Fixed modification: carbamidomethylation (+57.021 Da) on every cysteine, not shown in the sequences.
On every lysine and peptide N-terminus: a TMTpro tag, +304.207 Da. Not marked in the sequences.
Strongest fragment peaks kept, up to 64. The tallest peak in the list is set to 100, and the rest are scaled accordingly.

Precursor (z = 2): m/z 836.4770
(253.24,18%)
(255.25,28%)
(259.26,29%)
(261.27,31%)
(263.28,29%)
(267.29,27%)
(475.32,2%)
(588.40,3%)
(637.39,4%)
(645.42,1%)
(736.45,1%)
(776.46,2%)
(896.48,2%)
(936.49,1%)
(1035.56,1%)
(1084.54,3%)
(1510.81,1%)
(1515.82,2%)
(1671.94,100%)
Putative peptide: GLLGMCVGEK
Match confidence: 90%
Chemical formula: C60[13C]14H128N14[15N]4O20S2 | Calculated mass: 1670.9345 Da | Intensity explained: 42% | Bonds covered: 6 of 9 | Protein: peptidylprolyl isomerase (Fkbp9, G3HMQ0) | Protein positions: 209-218 | Observed mass: 1670.939 Da | Residues whose order the peaks leave open: G1-L2, G8-K10
Peaks accounted for: 1671.94 -> precursor; 637.39 -> y3; 1084.54 -> y7; 588.40 -> b3; 896.48 -> y5; 776.46 -> b5; 475.32 -> b2; 1035.56 -> b7; 736.45 -> y4; 645.42 -> b4; 936.49 -> b6

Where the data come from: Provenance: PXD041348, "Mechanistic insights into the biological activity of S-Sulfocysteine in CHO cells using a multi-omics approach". Biological source: Cricetulus griseus. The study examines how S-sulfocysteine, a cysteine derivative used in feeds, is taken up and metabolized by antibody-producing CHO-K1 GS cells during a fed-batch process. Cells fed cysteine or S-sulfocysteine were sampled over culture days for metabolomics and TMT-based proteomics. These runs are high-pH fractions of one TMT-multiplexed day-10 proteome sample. Sample conditions: run type: fraction series; strain: CHO-K1 GS; material: cells; extract: tryptic peptides, high pH reversed-phase fraction; fraction: fraction 4. Proteolysis: trypsin. Instrument = timsTOF Pro.